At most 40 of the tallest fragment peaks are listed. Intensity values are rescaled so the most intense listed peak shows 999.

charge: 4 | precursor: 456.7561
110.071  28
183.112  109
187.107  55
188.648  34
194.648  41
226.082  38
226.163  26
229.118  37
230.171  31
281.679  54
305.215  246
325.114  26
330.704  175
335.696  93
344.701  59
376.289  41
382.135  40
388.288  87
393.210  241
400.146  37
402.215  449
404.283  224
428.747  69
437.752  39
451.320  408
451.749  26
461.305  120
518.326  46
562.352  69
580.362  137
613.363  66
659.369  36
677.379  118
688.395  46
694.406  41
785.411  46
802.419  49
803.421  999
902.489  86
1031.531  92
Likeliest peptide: [+304.2071]-VGGT[-18.0106]SDVEVNEK[+304.2071]
Estimated probability: 55%
Other possibilities: [+304.2071]-VGGTS[-18.0106]DVEVNEK[+304.2071] 30%; something else 15%
From protein: 60 kDa heat shock protein, mitochondrial (HSPD1, P10809)
Location: 406-417
Precursor neutral mass: 1822.995 Da
Assigned peaks, taking the likeliest candidate:
110.071  28 <n/a>
183.112  109 <n/a>
187.107  55 <n/a>
188.648  34 <n/a>
194.648  41 <n/a>
226.082  38 <n/a>
226.163  26 <y_1^2+>
229.118  37 <internal VE>
230.171  31 <n/a>
281.679  54 <y_2-H2O^2+>
305.215  246 <tag ion>
325.114  26 <n/a>
330.704  175 <n/a>
335.696  93 <n/a>
344.701  59 <n/a>
376.289  41 <a_1>
382.135  40 <n/a>
388.288  87 <n/a>
393.210  241 <n/a>
400.146  37 <n/a>
402.215  449 <n/a>
404.283  224 <b_1>
428.747  69 <n/a>
437.752  39 <n/a>
451.320  408 <y_1>
451.749  26 <n/a>
461.305  120 <b_2>
518.326  46 <b_3>
562.352  69 <y_2-H2O>
580.362  137 <y_2>
613.363  66 <n/a>
659.369  36 <n/a>
677.379  118 <y_3-NH3>
688.395  46 <b_5>
694.406  41 <y_3>
785.411  46 <b_6-H2O>
802.419  49 <n/a>
803.421  999 <b_6>
902.489  86 <b_7>
1031.531  92 <b_8>

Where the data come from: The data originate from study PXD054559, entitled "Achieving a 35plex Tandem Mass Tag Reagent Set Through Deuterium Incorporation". The sample originates from Homo sapiens. The study extends TMTpro isobaric tagging to a 35-plex set by adding deuterium-containing reporter variants, normalising non-deuterated and deuterated channels as separate sub-plexes joined by a bridge channel. The approach was applied to compare protein expression between human cell lines and to a cysteine chemoproteomics experiment for compounds binding Pin1 cysteine-113. Sample details: material: cells. Proteins were digested with trypsin. Fragmentation mode: HCD.